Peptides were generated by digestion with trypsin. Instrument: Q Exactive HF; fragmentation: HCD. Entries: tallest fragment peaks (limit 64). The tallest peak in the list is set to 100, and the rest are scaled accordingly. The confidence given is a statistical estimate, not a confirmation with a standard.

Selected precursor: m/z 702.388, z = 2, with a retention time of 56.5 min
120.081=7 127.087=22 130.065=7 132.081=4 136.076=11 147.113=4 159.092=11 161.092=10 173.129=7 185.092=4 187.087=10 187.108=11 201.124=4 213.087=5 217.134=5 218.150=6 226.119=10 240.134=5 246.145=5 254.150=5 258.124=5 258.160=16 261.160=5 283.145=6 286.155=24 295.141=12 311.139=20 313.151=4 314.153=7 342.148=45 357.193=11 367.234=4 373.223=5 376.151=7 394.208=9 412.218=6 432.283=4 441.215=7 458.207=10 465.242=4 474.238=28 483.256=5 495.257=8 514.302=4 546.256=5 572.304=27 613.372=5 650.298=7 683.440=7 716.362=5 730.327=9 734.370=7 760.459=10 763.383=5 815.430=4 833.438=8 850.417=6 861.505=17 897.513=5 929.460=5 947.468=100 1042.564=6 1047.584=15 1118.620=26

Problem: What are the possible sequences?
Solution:
- VWAWTSLQTLAK 99%

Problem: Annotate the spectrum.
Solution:
| m/z | ion |
|---|---|
| 147.113 | y1 |
| 159.092 | imm(W) |
| 201.124 | y2-NH3 |
| 218.150 | y2 |
| 258.160 | a2 |
| 286.155 | b2 |
| 357.193 | b3 |
| 432.283 | y4 |
| 760.459 | y7 |
| 861.505 | y8 |
| 1047.584 | y9 |
| 1118.620 | y10 |

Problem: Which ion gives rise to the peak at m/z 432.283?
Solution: That's y4 at m/z 432.283, in other words the last 4 residues (TLAK), charge 1+.

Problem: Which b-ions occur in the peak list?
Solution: b2 and b3.

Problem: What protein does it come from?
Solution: Slr1579 protein (slr1579, P74611), residues 433 to 444.

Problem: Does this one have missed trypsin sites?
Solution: No missed sites.